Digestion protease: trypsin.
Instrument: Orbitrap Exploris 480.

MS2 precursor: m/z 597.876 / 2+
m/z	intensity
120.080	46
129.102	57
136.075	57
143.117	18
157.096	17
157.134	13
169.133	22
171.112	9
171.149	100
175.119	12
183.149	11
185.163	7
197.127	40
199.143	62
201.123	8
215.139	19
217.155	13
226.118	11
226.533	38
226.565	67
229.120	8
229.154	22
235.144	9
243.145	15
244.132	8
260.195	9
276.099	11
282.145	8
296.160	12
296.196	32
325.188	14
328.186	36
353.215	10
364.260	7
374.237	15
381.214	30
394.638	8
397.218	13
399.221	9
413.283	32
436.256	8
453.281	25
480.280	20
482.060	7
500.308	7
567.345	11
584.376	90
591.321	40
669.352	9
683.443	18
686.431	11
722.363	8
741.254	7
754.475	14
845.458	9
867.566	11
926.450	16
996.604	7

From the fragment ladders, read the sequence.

Converting the precursor at m/z 597.876 (2+) to neutral mass gives 1193.737 Da.

Take water plus a proton (19.018) as the start and read the y series from the C-terminus:
y2 260.195: +241.177 = perhaps K + L/I (order unknown)
y3 374.237: +114.042 = N
y5 584.376: +210.139 = perhaps L/I + P (order unknown)
y6 683.443: +99.067 = V
y7 754.475: +71.032 = A
y8 867.566: +113.091 = L/I
y9 996.604: +129.038 = E
Difference between MH+ and the last y ion: 198.14 = possibly V + V

The b series is read from the N-terminus and starts from a proton (1.007):
b2 199.143: +198.136 = possibly V + V
b3 328.186: +129.043 = E

These steps get as far as <198.136>ELAV<210.139>N<241.177>, leaving the gaps open. I and L are not distinguished.

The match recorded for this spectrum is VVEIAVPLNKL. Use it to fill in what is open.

198.136 = VV (calculated 198.137)
210.139 = PL (calculated 210.137)
241.177 = KL (calculated 241.179)
Total: 1193.738 Da calculated, 1193.737 Da from the precursor.

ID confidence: firm
Fragment matches:
260.195 → y(2)
374.237 → y(3)
584.376 → y(5)
683.443 → y(6)
754.475 → y(7)
867.566 → y(8)
996.604 → y(9)
199.143 → b(2)
328.186 → b(3)
567.345 → y(5)-17
171.149 → a(2)
325.188 → int(PLN)
453.281 → int(PLNK)